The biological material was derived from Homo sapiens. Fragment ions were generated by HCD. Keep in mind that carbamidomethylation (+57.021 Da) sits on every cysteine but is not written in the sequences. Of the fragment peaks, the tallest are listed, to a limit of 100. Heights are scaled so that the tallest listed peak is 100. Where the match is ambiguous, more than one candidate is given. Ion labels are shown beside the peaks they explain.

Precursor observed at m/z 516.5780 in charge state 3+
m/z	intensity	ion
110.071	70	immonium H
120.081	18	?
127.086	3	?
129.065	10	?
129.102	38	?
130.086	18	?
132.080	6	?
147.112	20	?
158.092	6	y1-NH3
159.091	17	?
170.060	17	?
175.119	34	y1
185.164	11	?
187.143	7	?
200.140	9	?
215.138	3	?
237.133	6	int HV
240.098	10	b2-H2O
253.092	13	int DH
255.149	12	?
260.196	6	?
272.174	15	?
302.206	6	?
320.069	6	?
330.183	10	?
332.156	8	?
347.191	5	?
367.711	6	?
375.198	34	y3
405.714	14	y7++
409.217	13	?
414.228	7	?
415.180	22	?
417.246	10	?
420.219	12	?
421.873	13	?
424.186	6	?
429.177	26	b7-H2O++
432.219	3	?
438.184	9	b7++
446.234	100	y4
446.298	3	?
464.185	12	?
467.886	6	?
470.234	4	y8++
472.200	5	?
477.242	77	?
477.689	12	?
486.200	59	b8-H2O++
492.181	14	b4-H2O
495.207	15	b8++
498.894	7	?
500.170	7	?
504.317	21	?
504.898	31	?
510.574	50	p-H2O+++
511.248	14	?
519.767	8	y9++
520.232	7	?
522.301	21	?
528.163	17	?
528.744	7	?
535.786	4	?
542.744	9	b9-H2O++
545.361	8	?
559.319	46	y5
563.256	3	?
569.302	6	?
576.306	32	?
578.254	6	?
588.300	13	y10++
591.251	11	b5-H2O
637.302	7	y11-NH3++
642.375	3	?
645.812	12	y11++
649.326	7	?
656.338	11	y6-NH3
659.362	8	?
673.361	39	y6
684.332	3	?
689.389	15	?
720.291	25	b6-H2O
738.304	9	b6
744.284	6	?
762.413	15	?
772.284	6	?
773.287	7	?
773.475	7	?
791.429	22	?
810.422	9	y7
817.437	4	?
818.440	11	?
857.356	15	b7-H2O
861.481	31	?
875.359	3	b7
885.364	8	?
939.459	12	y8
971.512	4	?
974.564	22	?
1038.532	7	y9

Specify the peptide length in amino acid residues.
It contains 13 residues.

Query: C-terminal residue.
Arginine, symbol R.

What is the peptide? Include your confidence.
* EQDHVEHNLAAER, 99%

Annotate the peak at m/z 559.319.
It is y5 at m/z 559.319: the last 5 residues (LAAER), charge 1+.

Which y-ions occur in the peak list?
y1, y3, y4, y5, y6, y7, y8, y9, y10 and y11.

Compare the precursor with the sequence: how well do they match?
The error is -0.2 ppm relative to the theoretical m/z of 516.5781.